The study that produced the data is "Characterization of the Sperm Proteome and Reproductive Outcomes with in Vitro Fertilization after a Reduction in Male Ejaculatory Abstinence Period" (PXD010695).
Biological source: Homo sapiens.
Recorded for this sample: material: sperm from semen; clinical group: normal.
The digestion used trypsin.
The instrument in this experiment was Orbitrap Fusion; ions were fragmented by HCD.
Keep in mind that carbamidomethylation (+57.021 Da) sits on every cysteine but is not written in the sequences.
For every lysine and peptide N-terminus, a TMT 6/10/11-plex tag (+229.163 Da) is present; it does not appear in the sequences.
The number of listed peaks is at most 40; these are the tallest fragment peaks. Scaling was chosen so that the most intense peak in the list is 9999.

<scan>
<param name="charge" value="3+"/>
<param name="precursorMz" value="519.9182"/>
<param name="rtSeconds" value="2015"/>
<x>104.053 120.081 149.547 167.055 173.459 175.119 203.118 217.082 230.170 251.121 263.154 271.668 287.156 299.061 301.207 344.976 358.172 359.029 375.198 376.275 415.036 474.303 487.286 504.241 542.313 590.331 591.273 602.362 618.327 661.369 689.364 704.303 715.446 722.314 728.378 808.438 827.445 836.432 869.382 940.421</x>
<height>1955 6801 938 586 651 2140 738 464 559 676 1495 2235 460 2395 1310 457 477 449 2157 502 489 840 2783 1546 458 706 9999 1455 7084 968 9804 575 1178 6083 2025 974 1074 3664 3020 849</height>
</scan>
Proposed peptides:
1. AWMAFMSEAER - firm
Mods: only the fixed ones
Monoisotopic mass: 1556.7319 Da
Precursor error: +0.6 ppm
Share of listed intensity explained: 77%
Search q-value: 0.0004
Protein: Protein kinase C and casein kinase substrate in neurons protein 2 (PACSIN2, Q9UNF0)
Species: Homo sapiens
Order not fixed by the main ion series: A9-E10
Ions assigned: {"104.053": "imm. M", "120.081": "imm. F", "175.119": "y1", "217.082": "int SE", "230.170": "tag ion", "301.207": "b1", "358.172": "y3-NH3", "375.198": "y3", "487.286": "b2", "504.241": "y4", "590.331": "a3", "591.273": "y5", "618.327": "b3", "661.369": "a4", "689.364": "b4", "704.303": "y6-H2O", "722.314": "y6", "808.438": "a5", "836.432": "b5", "869.382": "y7", "940.421": "y8"}